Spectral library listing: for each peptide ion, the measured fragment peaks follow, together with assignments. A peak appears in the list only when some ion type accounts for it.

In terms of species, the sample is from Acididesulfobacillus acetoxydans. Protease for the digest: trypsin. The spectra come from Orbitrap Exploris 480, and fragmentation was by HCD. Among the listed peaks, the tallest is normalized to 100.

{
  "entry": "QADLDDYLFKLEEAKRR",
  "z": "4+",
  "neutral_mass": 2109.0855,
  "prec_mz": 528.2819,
  "data": {"101.07": [15, "a1"], "102.06": [12, "immonium E"], "120.08": [41, "immonium F"], "136.08": [41, "immonium Y"], "172.11": [12, "a2"], "175.12": [27, "y1"], "201.12": [44, "internal DL-CO"], "229.12": [19, "internal DL"], "265.68": [15, "y4++"], "330.20": [10, "y5++"], "392.90": [15, "y9+++"], "394.13": [11, "internal DDY"], "451.27": [21, "y7++"], "484.95": [20, "y11+++"], "485.29": [25, "internal EAKR"], "515.32": [32, "y8++"], "523.29": [24, "y12+++"], "523.78": [39, "p-H2O++++"], "524.03": [60, "p-NH3++++"], "561.64": [56, "y13+++"], "588.85": [100, "y9++"], "599.33": [24, "y14+++"], "640.26": [29, "b6-H2O"], "645.39": [32, "y10++"], "645.90": [40, "y10++ isotope"], "726.92": [25, "y11++"], "784.43": [24, "y12++"], "803.33": [17, "b7-H2O"], "841.95": [34, "y13++"], "842.46": [61, "y13++ isotope"]}
}
Estimated confidence: 0.99

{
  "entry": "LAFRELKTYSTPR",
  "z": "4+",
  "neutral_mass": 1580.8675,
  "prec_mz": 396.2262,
  "data": {"120.08": [100, "immonium F"], "136.08": [17, "immonium Y"], "157.13": [26, "a2"], "175.12": [20, "y1"], "185.13": [13, "b2"], "255.15": [9, "y2-NH3"], "272.17": [22, "y2"], "373.22": [12, "y3"], "460.25": [51, "y4"], "466.59": [16, "y11+++"], "490.27": [45, "y12+++"], "504.26": [8, "internal AFRE"], "589.35": [10, "a5"], "605.31": [9, "y5-H2O"], "617.34": [21, "b5"], "623.32": [40, "y5"], "724.37": [29, "y6"]}
}
Estimated confidence: 0.99

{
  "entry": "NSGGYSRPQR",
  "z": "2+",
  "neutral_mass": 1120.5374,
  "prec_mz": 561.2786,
  "data": {"112.09": [7, "immonium R-NH3"], "136.08": [8, "immonium Y"], "158.09": [2, "y1-NH3"], "174.09": [21, "a2"], "175.12": [36, "y1"], "184.07": [3, "b2-H2O"], "202.08": [26, "b2"], "259.10": [5, "b3"], "298.11": [3, "b4-H2O"], "299.10": [3, "b4-NH3"], "316.13": [5, "b4"], "322.19": [3, "y5++"], "383.21": [5, "y3-NH3"], "395.21": [3, "y6-NH3++"], "400.23": [38, "y3"], "423.72": [3, "y7-NH3++"], "432.23": [4, "y7++"], "460.74": [10, "y8++"], "495.74": [6, "y9-NH3++"], "504.26": [16, "y9++"], "539.31": [9, "y4-NH3"], "552.27": [47, "p-H2O++"], "552.77": [100, "p-NH3++"], "626.34": [28, "y5-NH3"], "643.37": [2, "y5"], "694.33": [3, "a7"], "705.30": [4, "b7-NH3"], "722.32": [21, "b7"], "789.40": [12, "y6-NH3"], "846.43": [16, "y7-NH3"], "863.44": [2, "y7"], "903.45": [40, "y8-NH3"], "920.47": [8, "y8"], "947.44": [27, "b9"], "990.49": [9, "y9-NH3"]}
}
Estimated confidence: 0.99

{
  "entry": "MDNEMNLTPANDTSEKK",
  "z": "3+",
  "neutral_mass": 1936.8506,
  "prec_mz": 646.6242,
  "data": {"104.05": [29, "immonium M"], "129.10": [45, "y1-H2O"], "147.11": [7, "y1"], "219.08": [7, "a2"], "247.08": [10, "b2"], "359.12": [8, "internal DNE"], "490.16": [11, "b4"], "495.25": [36, "y9++"], "545.78": [11, "y10++"], "592.34": [7, "y5"], "735.25": [16, "b6"], "821.40": [14, "y7"], "848.34": [10, "b7"], "892.44": [11, "y8"], "971.49": [8, "y9-H2O"], "989.50": [100, "y9"], "1090.54": [12, "y10"]}
}
Estimated confidence: 0.90